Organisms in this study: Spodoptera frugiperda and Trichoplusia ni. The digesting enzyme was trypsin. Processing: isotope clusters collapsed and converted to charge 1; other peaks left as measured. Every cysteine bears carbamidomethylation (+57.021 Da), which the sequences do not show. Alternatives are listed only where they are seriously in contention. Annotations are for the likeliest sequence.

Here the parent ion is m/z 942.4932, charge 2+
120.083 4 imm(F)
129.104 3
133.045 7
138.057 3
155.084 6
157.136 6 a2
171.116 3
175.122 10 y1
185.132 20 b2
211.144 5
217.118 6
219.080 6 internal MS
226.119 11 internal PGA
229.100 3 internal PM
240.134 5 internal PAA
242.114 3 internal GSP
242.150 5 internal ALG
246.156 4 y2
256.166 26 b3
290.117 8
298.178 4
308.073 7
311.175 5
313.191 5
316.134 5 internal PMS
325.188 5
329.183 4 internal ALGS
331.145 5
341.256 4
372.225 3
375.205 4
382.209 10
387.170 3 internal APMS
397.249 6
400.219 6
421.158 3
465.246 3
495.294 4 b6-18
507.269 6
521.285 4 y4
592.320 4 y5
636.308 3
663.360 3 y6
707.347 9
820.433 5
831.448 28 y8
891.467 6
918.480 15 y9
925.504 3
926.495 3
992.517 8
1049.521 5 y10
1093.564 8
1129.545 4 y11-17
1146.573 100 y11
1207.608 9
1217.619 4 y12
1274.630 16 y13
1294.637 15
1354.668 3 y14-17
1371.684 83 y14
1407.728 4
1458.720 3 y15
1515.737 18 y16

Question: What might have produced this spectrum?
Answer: LAALGSPGAPMSPAAAFQAR
Confidence: 99%
Close rivals: none

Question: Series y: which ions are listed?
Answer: y1, y2, y4, y5, y6, y8, y9, y10, y11, y12, y13, y14, y15 and y16.

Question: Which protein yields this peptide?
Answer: Exocyst complex component 2 (LOC118262775, A0A9R0DUR2, Spodoptera frugiperda), residues 797 to 816; number of other genes with the same peptide: 2.

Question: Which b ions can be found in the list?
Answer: b2 and b3.

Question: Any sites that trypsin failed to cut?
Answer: No missed sites.